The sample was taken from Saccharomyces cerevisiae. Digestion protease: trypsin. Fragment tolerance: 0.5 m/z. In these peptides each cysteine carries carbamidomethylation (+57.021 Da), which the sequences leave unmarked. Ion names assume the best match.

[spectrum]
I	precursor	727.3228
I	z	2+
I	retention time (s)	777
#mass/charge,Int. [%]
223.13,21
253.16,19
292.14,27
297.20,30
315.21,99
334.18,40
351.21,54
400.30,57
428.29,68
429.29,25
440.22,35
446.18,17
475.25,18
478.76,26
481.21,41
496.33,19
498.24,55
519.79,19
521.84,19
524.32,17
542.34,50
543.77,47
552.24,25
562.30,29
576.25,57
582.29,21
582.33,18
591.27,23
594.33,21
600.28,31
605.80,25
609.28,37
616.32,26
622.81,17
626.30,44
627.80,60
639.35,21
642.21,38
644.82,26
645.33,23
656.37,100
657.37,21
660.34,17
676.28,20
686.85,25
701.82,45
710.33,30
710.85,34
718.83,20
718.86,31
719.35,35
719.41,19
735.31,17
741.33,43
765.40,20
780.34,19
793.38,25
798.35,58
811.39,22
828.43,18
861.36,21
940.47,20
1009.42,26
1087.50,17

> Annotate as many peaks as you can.
- y2, 223.13
- b3-H2O, 297.20
- b3, 315.21
- y3, 351.21
- a4, 400.30
- b4, 428.29
- b4 iso1, 429.29
- y4, 498.24
- b5-H2O, 524.32
- b5, 542.34
- y5, 626.30
- b6-NH3, 639.35
- b6, 656.37
- b6 iso1, 657.37
- y6, 741.33
- y7-H2O, 780.34
- y7, 798.35
- b8-NH3, 811.39
- b8, 828.43
- y9-NH3, 1009.42

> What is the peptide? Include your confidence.
LSNINNGDQM[+15.9949]QGF - high, 99%

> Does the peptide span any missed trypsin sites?
No.

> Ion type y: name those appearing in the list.
y2, y3, y4, y5, y6 and y7.

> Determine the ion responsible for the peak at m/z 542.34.
You are looking at b5 at m/z 542.34, which corresponds to the first 5 residues (LSNIN), charge 1+.